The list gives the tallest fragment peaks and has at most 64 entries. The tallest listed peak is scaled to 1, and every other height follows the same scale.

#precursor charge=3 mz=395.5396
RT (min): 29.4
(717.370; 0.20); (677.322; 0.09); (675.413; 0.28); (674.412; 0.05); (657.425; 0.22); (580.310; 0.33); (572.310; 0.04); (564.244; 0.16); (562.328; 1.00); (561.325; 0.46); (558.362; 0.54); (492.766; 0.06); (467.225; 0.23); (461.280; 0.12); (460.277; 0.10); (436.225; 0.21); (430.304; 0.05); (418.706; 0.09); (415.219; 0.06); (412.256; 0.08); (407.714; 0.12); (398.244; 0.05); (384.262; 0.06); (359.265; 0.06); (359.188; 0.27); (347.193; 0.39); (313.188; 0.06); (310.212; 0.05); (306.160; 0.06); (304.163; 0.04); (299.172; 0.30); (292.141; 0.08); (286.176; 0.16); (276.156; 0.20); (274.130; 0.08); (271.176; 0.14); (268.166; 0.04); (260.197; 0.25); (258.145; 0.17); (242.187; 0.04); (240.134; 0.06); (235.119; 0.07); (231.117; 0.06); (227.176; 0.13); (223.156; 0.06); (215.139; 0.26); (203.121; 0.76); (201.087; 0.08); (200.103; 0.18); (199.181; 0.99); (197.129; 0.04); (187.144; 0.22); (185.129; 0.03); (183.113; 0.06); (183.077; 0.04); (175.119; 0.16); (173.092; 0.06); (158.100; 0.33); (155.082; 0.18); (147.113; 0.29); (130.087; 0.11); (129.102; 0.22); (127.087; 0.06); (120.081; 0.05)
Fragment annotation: y1 (175.119), y2 (304.163), y3 (467.225), y4 (580.310), y5 (717.370), y5++ (359.188), y6++ (407.714), y7++ (436.225), y8++ (492.766), b2 (201.087), b2-H2O (183.077), a2 (173.092), a3 (286.176)
Best match: EALGPHIYER
Conf.: high
Theoretical neutral mass: 1183.5986 Da | Precursor error: -1.3 ppm | Explained intensity: 17% | Cleavages seen: 8 of 9 | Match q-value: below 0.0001 | Neutral mass: 1183.597 Da
Looks chimeric with: MVGAAVLK (2+, m/z 394.74): y1 (147.113), b2 (231.117), y2 (260.197), y3 (359.265), y4 (430.304), y6 (558.362), y7 (657.425)

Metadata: The sample was sourced from Moorella thermoacetica ATCC 39073. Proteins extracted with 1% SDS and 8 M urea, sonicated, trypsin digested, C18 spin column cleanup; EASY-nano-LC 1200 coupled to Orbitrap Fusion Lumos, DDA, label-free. The peptides come from proteins digested with trypsin. Instrument used: Orbitrap Fusion Lumos. Fragmentation used: HCD.